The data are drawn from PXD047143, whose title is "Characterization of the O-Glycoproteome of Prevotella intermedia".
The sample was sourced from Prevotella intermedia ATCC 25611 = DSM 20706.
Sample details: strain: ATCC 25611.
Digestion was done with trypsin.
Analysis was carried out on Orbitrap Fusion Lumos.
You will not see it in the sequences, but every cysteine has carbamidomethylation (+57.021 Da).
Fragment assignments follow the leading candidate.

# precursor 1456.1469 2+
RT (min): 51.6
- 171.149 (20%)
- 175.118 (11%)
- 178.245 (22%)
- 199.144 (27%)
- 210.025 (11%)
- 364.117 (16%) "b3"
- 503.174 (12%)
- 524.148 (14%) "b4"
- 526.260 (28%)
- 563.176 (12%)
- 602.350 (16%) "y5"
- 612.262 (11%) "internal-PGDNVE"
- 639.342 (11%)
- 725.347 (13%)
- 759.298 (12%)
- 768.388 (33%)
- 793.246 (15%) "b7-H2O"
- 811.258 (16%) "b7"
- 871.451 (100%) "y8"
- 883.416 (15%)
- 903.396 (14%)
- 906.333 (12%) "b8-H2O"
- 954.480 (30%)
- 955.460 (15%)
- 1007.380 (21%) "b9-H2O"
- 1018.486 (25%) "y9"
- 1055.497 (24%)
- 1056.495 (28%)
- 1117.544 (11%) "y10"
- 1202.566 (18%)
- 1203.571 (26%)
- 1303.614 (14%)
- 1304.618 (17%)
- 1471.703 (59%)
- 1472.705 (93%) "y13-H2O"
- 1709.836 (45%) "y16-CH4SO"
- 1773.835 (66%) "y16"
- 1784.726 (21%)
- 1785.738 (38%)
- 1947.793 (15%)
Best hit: TM(ox)DCTGEITLPEGIEMVM(ox)PGDNVEIK, high, 90%
Mods: oxidation on M2 and oxidation on M18
Chemical formula: C120H199N29O46S4
Calculated mass: 2910.3007 Da
Mass error: -7.4 ppm
Matched intensity: 46%
Bond coverage: 8 of 25
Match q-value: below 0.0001
Protein: Elongation factor Tu (tuf, A0A2G9IHV0)
Residues: 336-361
Neutral mass: 2910.279 Da
Order taken from the database: T1-D3, T5-E7, I8-L10, P11-M16, P19-D21, N22-K26